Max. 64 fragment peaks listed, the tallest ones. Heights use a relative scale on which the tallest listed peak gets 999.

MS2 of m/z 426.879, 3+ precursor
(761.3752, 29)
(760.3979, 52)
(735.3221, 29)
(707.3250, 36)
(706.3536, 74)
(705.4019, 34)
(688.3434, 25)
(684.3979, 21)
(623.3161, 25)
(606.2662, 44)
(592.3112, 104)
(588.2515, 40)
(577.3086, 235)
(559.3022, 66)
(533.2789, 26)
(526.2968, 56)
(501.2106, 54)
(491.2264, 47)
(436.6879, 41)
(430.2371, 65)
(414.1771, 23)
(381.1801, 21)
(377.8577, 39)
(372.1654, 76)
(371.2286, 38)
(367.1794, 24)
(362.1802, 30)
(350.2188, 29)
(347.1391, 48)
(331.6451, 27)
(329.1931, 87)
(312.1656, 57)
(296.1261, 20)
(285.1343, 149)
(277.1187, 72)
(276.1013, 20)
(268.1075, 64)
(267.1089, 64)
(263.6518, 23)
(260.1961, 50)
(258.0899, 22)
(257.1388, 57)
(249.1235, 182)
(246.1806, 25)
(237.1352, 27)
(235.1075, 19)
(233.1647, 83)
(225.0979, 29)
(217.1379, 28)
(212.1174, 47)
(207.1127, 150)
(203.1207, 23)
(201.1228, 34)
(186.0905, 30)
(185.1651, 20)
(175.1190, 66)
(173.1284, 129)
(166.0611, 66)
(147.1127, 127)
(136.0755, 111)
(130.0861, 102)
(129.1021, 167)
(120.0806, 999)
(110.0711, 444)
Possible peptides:
1. FHSFSFHELK [0.99]
Calculated mass: 1277.6193 Da | Bonds covered: 8 of 9 | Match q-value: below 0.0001 | Source protein: Interleukin-1 receptor-associated kinase 4 (Irak4, Q8R4K2) | Observed mass: 1277.615 Da
Fragment matches:
Imm-H 110.0711
Imm-F 120.0806
y1-H2O 129.1021
y1-NH3 130.0861
y1 147.1127
int. SF-CO 207.1127
int. HS 225.0979
int. SF 235.1075
a2 257.1388
y2 260.1961
y4^2 263.6518
int. HE 267.1089
b2 285.1343
y3-H2O 371.2286
b3 372.1654
y9^3 377.8577
int. FHE 414.1771
b8-H2O^2 501.2106
y4 526.2968
b5-H2O 588.2515
b5 606.2662
b6-H2O 735.3221
y6 760.3979

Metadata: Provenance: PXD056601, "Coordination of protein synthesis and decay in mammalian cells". Sample: Mus musculus. enzyme=trypsin. Acquisition: HCD on Orbitrap Exploris 480.